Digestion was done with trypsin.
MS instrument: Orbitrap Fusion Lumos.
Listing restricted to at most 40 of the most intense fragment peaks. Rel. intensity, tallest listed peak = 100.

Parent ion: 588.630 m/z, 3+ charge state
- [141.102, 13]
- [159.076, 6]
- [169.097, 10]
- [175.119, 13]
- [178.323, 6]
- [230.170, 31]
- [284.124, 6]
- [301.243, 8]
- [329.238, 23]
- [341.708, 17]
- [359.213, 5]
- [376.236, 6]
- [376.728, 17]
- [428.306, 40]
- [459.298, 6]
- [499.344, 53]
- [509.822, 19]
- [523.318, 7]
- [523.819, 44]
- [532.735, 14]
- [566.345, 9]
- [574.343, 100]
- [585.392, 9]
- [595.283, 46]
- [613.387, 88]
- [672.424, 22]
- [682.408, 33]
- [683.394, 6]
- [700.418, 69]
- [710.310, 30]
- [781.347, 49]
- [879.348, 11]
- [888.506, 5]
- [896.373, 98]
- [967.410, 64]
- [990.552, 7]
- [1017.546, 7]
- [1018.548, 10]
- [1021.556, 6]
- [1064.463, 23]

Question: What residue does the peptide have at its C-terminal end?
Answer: Arginine, written R.

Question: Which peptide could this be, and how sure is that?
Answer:
  [TMT6plex]-VVANSPAN[Deamidated]ADYQER, 99%

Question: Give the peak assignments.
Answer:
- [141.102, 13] [internal-PA-CO]
- [159.076, 6] [unassigned]
- [169.097, 10] [internal-PA]
- [175.119, 13] [y_1]
- [178.323, 6] [unassigned]
- [230.170, 31] [cleaved tag]
- [284.124, 6] [internal-PAN[Deamidated]]
- [301.243, 8] [a_1]
- [329.238, 23] [b_1]
- [341.708, 17] [unassigned]
- [359.213, 5] [unassigned]
- [376.236, 6] [unassigned]
- [376.728, 17] [unassigned]
- [428.306, 40] [b_2]
- [459.298, 6] [unassigned]
- [499.344, 53] [b_3]
- [509.822, 19] [unassigned]
- [523.318, 7] [unassigned]
- [523.819, 44] [unassigned]
- [532.735, 14] [y_9++]
- [566.345, 9] [unassigned]
- [574.343, 100] [unassigned]
- [585.392, 9] [a_4]
- [595.283, 46] [y_4]
- [613.387, 88] [b_4]
- [672.424, 22] [a_5]
- [682.408, 33] [b_5-H2O]
- [683.394, 6] [b_5-NH3]
- [700.418, 69] [b_5]
- [710.310, 30] [y_5]
- [781.347, 49] [y_6]
- [879.348, 11] [y_7-NH3]
- [888.506, 5] [unassigned]
- [896.373, 98] [y_7]
- [967.410, 64] [y_8]
- [990.552, 7] [unassigned]
- [1017.546, 7] [unassigned]
- [1018.548, 10] [unassigned]
- [1021.556, 6] [unassigned]
- [1064.463, 23] [y_9]